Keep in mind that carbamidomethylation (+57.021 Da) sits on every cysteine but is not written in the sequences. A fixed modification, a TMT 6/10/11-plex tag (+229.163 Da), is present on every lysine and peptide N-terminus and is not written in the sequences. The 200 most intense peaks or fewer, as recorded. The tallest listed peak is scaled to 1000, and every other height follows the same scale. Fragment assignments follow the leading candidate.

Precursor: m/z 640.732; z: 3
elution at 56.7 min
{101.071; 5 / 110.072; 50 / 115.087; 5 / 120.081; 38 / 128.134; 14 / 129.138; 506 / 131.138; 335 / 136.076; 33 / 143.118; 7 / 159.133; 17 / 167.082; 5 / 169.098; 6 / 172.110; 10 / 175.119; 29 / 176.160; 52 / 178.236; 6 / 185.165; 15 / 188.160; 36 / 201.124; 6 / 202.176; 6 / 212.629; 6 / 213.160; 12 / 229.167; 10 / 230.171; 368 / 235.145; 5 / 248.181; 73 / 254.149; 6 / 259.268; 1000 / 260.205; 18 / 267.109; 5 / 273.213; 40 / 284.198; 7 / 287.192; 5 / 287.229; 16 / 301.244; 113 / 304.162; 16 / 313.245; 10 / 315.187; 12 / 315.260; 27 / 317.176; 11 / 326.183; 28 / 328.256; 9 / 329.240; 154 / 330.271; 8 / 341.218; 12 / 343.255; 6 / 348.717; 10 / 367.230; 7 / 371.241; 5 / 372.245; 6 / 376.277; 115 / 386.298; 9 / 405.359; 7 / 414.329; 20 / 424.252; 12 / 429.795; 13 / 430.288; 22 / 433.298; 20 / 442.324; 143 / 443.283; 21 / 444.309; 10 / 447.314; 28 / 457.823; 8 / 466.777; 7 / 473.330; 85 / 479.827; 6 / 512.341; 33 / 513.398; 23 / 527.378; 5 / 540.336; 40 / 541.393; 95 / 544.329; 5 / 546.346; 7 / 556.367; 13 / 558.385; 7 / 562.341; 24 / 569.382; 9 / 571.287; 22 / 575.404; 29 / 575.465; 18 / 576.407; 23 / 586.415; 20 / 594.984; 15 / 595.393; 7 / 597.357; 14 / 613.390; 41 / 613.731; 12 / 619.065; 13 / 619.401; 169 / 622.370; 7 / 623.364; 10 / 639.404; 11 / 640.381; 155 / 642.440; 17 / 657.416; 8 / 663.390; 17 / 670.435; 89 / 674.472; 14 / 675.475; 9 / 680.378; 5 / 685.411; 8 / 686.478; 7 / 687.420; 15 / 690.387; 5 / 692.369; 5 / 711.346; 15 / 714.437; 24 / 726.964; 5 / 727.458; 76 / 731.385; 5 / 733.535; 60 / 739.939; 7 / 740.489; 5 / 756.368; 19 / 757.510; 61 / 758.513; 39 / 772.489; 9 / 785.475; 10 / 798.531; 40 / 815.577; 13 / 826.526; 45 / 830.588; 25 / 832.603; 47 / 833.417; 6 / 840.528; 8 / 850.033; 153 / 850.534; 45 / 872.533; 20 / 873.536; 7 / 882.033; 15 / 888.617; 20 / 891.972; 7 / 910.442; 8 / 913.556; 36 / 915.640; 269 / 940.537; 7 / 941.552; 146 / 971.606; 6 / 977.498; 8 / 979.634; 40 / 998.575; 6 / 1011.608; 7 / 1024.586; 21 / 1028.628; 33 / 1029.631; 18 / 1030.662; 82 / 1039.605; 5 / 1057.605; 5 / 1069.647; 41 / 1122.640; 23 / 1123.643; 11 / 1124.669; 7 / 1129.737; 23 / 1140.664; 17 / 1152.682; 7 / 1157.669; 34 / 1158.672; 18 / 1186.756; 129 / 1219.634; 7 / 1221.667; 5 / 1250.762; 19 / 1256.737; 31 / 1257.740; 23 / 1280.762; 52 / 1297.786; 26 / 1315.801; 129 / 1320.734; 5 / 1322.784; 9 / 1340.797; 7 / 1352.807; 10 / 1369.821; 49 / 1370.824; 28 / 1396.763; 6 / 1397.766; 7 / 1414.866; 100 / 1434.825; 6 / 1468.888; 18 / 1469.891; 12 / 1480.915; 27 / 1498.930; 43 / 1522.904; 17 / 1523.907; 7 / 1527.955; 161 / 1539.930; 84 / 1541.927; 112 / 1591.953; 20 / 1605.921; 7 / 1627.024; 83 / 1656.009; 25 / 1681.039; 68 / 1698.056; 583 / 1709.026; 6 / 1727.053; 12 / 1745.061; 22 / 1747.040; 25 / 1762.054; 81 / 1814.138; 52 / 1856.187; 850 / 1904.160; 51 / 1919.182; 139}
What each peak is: y1 +K (376.28), y2 +K (733.54), y3 +V (832.60), y4 +M[Oxidation] (979.63), y7 +GVN[Deamidated] (1250.76), y9^2+ +VE (739.94), y10 +L (1591.95), b1 +V (329.24), b2 +L (442.32), b3 +V (541.39), b4 +E (670.44), b5 +G (727.46), b6 +V (826.53), b7 +N[Deamidated] (941.55), y3-NH3 (815.58), y4-CH4SO (915.64), y5-CH4SO (1030.66), y6-CH4SO (1129.74), y7-CH4SO (1186.76), y8-CH4SO (1315.80), y9-CH4SO (1414.87), y10-CH4SO (1527.96), b8-CH4SO (1024.59), b10-CH4SO (1480.92), a1 (301.24), a2 (414.33), a3 (513.40), a4 (642.44), a6 (798.53), a7 (913.56), precursor-CH4SO^3+ (619.40), intact tag (230.17), reporter (128.13), reporter (129.14), reporter (131.14)
ID: VLVEGVN[Deamidated]M[Oxidation]VKK
How sure: 99%
Modifications: deamidation on N7 and oxidation on M8
Formula: C78[13C]12H157N16[15N]3O23S
Calculated monoisotopic mass: 1919.1734 Da
Matched intensity: 38%
Bond coverage: 10 of 10
Protein: Large ribosomal subunit protein uL24 (rplX, P0CI78)
Protein positions: 33-43
Taxon: Bacillus subtilis
Measured neutral mass: 1919.174 Da

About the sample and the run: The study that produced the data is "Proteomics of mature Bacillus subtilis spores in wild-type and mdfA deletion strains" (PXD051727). The sample was prepared from Bacillus subtilis PY79. Sample conditions: strain: PY79; material: mature spores; extract: high pH reversed-phase peptide fraction; fraction: 5. The digestion used trypsin. Measurements were performed with Orbitrap Fusion as the instrument.